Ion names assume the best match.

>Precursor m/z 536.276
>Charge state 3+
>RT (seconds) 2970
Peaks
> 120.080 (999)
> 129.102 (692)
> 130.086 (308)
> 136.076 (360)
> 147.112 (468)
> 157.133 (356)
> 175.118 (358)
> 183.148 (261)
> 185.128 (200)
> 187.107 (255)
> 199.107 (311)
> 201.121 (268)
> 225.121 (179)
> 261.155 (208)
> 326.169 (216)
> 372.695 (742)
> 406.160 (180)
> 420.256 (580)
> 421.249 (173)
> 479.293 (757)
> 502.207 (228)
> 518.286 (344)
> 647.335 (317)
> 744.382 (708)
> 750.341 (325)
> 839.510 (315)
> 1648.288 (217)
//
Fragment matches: 120.080 is imm F | 129.102 is y1-H2O | 130.086 is y1-NH3 | 136.076 is imm Y | 147.112 is y1 | 201.121 is int(VT) | 261.155 is y2 | 326.169 is b3 | 372.695 is y7(2+) | 518.286 is y5 | 647.335 is y6 | 744.382 is y7 | 750.341 is b7
Candidates, best first:
1) DPLYFGGLPEGVTNK | 99%
Elemental formula: C74H111N17O23
Backbone bonds with an ion: 7 of 14
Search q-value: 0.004
Precursor neutral mass: 1605.806 Da
Residues whose order the peaks leave open: D1-L3, Y4-G7, G11-T13

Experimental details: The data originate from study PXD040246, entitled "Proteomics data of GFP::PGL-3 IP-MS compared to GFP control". The sample material stems from Caenorhabditis elegans. The sample: material: embryos; treatment: heat stress (26 °C); extract: GFP-Trap immunoprecipitation. The protease used was trypsin. The peptide ions were fragmented by HCD; the mass spectrometer was Orbitrap Exploris 480.